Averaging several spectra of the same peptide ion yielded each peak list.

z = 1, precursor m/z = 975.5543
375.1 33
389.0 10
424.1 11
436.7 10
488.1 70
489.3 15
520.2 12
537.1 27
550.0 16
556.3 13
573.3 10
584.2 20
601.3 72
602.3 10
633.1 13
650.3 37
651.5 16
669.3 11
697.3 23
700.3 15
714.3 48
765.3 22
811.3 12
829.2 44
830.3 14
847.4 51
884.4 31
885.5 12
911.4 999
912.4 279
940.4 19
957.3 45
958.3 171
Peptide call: M(ox)QVILLDK 0.98
Modified residues: oxidation on M1 | Elemental formula: C43H78N10O13S | Matched intensity: 10% | Backbone bonds with an ion: 1 of 7 | Taxon: Escherichia coli | Order not fixed by the main ion series: M1-L6, D7-K8
Peak labels: b_6 = 714.3, precursor-NH3 = 958.3

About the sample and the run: Sample origin: Escherichia coli. Fragmentation type: CID. Low-resolution MS/MS; allow 0.5 m/z on fragment masses.